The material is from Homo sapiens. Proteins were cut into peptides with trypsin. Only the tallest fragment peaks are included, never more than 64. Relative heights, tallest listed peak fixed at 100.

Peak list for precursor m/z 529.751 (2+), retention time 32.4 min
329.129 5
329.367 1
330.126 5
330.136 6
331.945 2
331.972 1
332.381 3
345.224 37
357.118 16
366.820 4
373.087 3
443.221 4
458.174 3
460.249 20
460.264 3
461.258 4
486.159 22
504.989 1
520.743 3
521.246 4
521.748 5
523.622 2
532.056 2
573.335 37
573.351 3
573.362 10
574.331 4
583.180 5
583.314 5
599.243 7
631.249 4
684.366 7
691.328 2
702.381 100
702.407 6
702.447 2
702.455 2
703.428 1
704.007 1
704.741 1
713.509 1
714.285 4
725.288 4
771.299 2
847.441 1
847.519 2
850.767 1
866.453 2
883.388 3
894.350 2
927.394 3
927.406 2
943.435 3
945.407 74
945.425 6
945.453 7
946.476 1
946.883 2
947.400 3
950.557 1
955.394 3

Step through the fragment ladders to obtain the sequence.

Neutral mass 1057.487 Da (precursor m/z 529.751, 2+).

y ladder, starting at 19.018 for water plus a proton, read from the C-terminus:
y(n) 345.224: +326.206 = an unassigned stretch
y(n) 460.249: +115.025 = D
y(n) 573.335: +113.086 = L/I
y(n) 702.381: +129.046 = E
y(n) 945.407: +243.026 = Y(+79.97)
Beyond the last y ion, up to the whole peptide (MH+): 113.09 = L/I

b ions read from the N-terminal end; the starting point is a proton (1.007):
b(n) 357.118: +356.111 = an unassigned stretch
b(n) 486.159: +129.041 = E
b(n) 599.243: +113.084 = L/I
b(n) 714.285: +115.042 = D
b(n) 771.299: +57.014 = G
From the last b ion to the whole peptide (MH+, less water): 269.19 = a gap (could be L/I + R, in either order)

That gives LY(+79.97)ELDG<269.19>; these steps do not settle the rest. Each L may be isoleucine.

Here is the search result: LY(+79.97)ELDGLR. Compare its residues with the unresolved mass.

269.19 Da is LR, whose residues add up to 269.185.
Its calculated mass is 1057.485 Da, and the precursor gives 1057.487.

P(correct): 99%
Annotation: 329.13 [a2], 345.22 [y3], 357.12 [b2], 443.22 [y4-NH3], 458.17 [a3], 460.25 [y4], 486.16 [b3], 520.74 [precursor-H2O++], 521.25 [precursor-NH3++], 573.34 [y5], 599.24 [b4], 684.37 [y6-H2O], 702.38 [y6], 714.29 [b5], 771.30 [b6], 927.39 [y7-H2O], 945.41 [y7]